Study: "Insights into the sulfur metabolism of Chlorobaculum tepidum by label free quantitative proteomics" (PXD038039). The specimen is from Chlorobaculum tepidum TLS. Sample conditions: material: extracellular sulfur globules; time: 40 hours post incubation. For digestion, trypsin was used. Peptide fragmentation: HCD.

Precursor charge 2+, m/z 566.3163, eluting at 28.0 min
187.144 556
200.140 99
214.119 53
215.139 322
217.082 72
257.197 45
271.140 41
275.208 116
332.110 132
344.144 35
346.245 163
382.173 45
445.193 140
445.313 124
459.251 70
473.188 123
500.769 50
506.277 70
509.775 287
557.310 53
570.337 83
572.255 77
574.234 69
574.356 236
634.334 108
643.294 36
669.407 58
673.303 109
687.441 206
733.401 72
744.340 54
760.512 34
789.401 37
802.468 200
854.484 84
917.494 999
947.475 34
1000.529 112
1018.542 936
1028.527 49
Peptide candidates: {"ITDDIEVAKK": "99%"}
Modifications: none; Elemental formula: C49H86N12O18; Theoretical neutral mass: 1130.6183 Da; Error: -0.2 ppm; Matched intensity: 82%; Cleavages seen: 8 of 9; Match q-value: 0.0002; Taxon: Chlorobaculum tepidum; Precursor neutral mass: 1130.618 Da; Order taken from the database: none
Marked peaks:
mz,ion
275.21,y2
346.25,y3
445.31,y4
574.36,y5
687.44,y6
802.47,y7
917.49,y8
459.25,y8++
1018.54,y9
509.78,y9++
215.14,b2
445.19,b4
257.20,y2-H2O
1000.53,y9-H2O
500.77,y9-H2O++
187.14,a2
557.31,prec-H2O++
200.14,AK internal
217.08,TD internal
332.11,TDD internal
344.14,DDI internal
473.19,DDIE internal